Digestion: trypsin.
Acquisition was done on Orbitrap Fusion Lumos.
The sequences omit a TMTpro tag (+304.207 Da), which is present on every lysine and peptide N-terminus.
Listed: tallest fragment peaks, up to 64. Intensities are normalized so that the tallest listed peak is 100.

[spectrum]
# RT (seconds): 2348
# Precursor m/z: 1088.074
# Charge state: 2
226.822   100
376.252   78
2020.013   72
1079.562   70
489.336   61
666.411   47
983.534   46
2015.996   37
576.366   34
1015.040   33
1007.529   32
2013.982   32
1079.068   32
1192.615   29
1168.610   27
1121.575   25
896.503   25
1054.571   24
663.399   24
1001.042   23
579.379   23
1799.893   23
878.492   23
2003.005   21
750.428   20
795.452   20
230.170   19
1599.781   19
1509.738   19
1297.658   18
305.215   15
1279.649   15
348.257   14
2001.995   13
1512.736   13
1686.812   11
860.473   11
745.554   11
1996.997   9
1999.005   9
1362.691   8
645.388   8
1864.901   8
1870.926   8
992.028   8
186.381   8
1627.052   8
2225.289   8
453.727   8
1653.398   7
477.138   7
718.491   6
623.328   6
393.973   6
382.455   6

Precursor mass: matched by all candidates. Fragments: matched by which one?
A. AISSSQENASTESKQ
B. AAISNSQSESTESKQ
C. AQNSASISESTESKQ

A

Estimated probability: 0.99
Peak annotations:
whole tag	305.215
a1	348.257
b1	376.252
b2	489.336
b3	576.366
y2	579.379
b4-H2O	645.388
b4	663.399
y3	666.411
b5	750.428
y4	795.452
b6-H2O	860.473
b6	878.492
y5	896.503
y6	983.534
b7	1007.529
b14 2+	1015.040
y7	1054.571
p-H2O 2+	1079.068
p-NH3 2+	1079.562
b8	1121.575
y8	1168.610
b9	1192.615
b10	1279.649
y9	1297.658
b11-H2O	1362.691
b12	1509.738
y11	1512.736
y12	1599.781
y13	1686.812
y14	1799.893